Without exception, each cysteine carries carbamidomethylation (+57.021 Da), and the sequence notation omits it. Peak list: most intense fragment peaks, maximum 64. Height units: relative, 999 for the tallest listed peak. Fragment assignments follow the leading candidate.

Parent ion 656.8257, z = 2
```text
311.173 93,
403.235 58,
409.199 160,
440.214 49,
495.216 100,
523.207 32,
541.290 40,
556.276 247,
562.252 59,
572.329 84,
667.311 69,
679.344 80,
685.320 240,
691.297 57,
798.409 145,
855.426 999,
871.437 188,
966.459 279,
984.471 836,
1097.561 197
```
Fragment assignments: y4 = 556.276 | y5 +E = 685.320 | y6 +L = 798.409 | y7 +G = 855.426 | y8 +E = 984.471 | y9 +L = 1097.561 | y5-18 = 667.311 | y8-18 = 966.459 | b4-18 = 311.173 | b5-18 = 440.214
Leading candidate: AGSLEGLEFDFK (0.99)
Modified residues: none | Monoisotopic mass: 1311.6347 Da | Error: +1.6 ppm | Matched intensity: 79% | Bonds covered: 6 of 11 | Observed mass: 1311.637 Da | Order not shown by the fragments: A1-S3, F9-K12

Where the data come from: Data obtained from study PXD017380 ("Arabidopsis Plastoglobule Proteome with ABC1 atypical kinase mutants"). Sample: Arabidopsis thaliana. Conditions of this sample: strain: Col-0; time: 2.5 weeks growth; medium: soil, 16 hour photoperiod. The digestion used trypsin. The spectra were recorded on Q Exactive.